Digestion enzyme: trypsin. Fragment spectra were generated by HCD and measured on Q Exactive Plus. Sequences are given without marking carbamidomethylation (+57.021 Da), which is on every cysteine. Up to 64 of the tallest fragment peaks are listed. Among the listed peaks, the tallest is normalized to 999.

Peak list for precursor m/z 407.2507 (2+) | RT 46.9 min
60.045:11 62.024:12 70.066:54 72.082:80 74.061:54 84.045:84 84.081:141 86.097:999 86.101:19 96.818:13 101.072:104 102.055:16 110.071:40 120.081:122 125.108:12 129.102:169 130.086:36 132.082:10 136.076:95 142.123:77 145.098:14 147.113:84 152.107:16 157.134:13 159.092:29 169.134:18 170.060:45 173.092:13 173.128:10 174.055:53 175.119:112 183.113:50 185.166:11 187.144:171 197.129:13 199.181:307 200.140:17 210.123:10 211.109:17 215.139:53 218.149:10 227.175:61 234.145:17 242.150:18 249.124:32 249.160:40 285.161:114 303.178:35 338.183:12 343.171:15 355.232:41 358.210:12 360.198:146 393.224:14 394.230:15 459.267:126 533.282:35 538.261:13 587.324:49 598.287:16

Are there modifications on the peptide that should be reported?
No, nothing to report.

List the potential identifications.
LLQVGGAR 0.99

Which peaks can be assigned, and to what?
imm(L/I) = 86.10; a2 = 199.18; y4 = 360.20; y5 = 459.27; y1 = 175.12; imm(Q) = 101.07; imm(Q-NH3) = 84.05; imm(V) = 72.08; b2 = 227.18; y6 = 587.32; b3 = 355.23; y3 = 303.18; internal-LQ = 242.15; y4-NH3 = 343.17

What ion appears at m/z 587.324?
The peak at m/z 587.324 is assigned to y6, which represents the last 6 residues (QVGGAR), charge 1+.

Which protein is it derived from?
Enterobactin synthase component E (entE, Q8XBV3), residues 304 to 311.

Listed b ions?
b2 and b3.

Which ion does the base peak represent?
The signal at m/z 86.097 is annotated imm(L/I): the immonium ion of leucine or isoleucine.